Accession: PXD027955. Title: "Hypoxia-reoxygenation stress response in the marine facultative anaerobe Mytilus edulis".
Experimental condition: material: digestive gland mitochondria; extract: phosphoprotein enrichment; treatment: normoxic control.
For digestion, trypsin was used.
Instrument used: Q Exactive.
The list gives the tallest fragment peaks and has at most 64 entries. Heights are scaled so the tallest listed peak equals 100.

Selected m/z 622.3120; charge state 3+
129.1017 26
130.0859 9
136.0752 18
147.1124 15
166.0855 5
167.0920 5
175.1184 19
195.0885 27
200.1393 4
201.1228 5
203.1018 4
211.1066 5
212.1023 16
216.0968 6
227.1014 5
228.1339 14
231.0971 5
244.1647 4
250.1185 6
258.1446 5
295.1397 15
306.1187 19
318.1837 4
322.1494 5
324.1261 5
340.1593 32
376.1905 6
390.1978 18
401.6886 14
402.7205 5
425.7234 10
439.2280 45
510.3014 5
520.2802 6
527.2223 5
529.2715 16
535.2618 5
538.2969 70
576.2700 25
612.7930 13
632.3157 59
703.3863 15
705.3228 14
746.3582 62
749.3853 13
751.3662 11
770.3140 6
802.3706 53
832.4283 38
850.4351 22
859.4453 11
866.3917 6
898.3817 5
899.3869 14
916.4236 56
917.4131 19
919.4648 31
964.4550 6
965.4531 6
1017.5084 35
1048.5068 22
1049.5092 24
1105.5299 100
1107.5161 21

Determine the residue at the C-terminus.
Lysine, written K.

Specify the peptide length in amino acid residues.
The peptide is 16 residues long.

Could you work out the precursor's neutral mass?
Neutral mass: 1863.914 Da; formula: (m/z − 1.00728) × 3.

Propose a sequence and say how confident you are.
TTHVVPNTVNPEWNEK [confident, 99%]

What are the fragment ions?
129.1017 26 y1-H2O
130.0859 9 y1-NH3
136.0752 18 ?
147.1124 15 y1
166.0855 5 ?
167.0920 5 ?
175.1184 19 ?
195.0885 27 ?
200.1393 4 ?
201.1228 5 internal-TV
203.1018 4 b2
211.1066 5 ?
212.1023 16 internal-PN
216.0968 6 internal-NT
227.1014 5 internal-PE
228.1339 14 ?
231.0971 5 ?
244.1647 4 ?
250.1185 6 ?
258.1446 5 y2-H2O
295.1397 15 ?
306.1187 19 ?
318.1837 4 ?
322.1494 5 b3-H2O
324.1261 5 ?
340.1593 32 b3
376.1905 6 ?
390.1978 18 y3
401.6886 14 y6^2
402.7205 5 ?
425.7234 10 b8^2
439.2280 45 b4
510.3014 5 a5
520.2802 6 b5-H2O
527.2223 5 internal-NPEW
529.2715 16 ?
535.2618 5 ?
538.2969 70 b5
576.2700 25 y4
612.7930 13 ?
632.3157 59 ?
703.3863 15 ?
705.3228 14 y5
746.3582 62 ?
749.3853 13 b7
751.3662 11 ?
770.3140 6 ?
802.3706 53 y6
832.4283 38 b8-H2O
850.4351 22 b8
859.4453 11 ?
866.3917 6 ?
898.3817 5 ?
899.3869 14 y7-NH3
916.4236 56 y7
917.4131 19 ?
919.4648 31 ?
964.4550 6 ?
965.4531 6 ?
1017.5084 35 ?
1048.5068 22 ?
1049.5092 24 ?
1105.5299 100 ?
1107.5161 21 ?

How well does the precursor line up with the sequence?
Using the theoretical m/z of 622.3111, one obtains an error of +1.4 ppm.

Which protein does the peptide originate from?
BAIAP3 (MEDL_2765, A0A8S3PVJ2), residues 254 to 269.

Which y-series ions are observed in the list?
y1, y3, y4, y5, y6 and y7.